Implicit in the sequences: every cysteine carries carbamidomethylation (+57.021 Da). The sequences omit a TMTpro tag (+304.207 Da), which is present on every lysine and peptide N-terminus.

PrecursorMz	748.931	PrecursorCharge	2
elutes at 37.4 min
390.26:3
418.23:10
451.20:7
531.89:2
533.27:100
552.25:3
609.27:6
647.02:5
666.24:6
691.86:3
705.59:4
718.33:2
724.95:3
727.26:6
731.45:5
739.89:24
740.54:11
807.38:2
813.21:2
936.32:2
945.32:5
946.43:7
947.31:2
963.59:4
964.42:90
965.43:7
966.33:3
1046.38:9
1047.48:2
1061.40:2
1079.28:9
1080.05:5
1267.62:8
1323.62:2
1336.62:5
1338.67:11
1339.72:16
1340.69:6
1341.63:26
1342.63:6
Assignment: IDPNSGGTK
How sure: very high
Chemical formula: C52[13C]14H111N13[15N]4O21
Monoisotopic mass: 1495.8492 Da
Share of listed intensity explained: 69%
Precursor neutral mass: 1495.847 Da
Order taken from the database: P3-S5
Ion assignments:
390.26  a1
418.23  b1
451.20  y1
533.27  b2
552.25  y2
609.27  y3
666.24  y4
727.26  b4-NH3
739.89  p-H2O++
813.21  b5-H2O
945.32  b7
946.43  y7-H2O
964.42  y7
965.43  y7 iso1
1046.38  b8
1047.48  b8 iso1
1061.40  y8-H2O
1079.28  y8

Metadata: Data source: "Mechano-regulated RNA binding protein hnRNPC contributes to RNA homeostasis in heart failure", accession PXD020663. Sample: Homo sapiens. Proteins were cut into peptides with trypsin. Note that the data were acquired on Orbitrap Fusion Lumos with CID fragmentation. Expect fragment mass errors of up to 0.5 m/z.